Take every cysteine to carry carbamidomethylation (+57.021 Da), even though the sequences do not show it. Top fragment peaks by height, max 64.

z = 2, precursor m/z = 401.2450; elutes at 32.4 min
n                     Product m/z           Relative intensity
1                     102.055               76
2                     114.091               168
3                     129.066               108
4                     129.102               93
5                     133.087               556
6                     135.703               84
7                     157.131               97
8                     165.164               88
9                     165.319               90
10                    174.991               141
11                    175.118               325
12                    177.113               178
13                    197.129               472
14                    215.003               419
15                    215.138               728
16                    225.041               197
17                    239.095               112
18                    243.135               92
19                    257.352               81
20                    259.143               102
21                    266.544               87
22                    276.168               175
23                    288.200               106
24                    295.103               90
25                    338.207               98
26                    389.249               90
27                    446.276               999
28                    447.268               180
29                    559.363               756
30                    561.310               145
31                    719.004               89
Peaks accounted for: y1 175.118, y2 276.168, y3 389.249, y4 446.276, y5 559.363, b2 243.135, y2-NH3 259.143, b3-H2O 338.207, a1 102.055, a2 215.138
Best hit: EILGLTR (99%)
Chemical formula: C35H64N10O11
Monoisotopic mass: 800.4756 Da
Precursor error: -0.2 ppm
Bonds covered: 5 of 6
From protein: Small ribosomal subunit protein uS2 (rpsB, P9WH39)
Position in protein: 133-139
Species: Mycobacterium tuberculosis
Neutral mass: 800.475 Da
Order taken from the database: E1-I2

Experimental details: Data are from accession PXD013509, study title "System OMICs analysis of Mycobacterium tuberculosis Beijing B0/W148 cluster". This one is from Mycobacterium tuberculosis. Conditions of this sample: material: cells; medium: Middlebrook 7H9 with OADC; extract: whole-cell lysate, in-gel trypsin digest. Digestion of the proteins employed trypsin. Measurements were performed with Q Exactive as the instrument.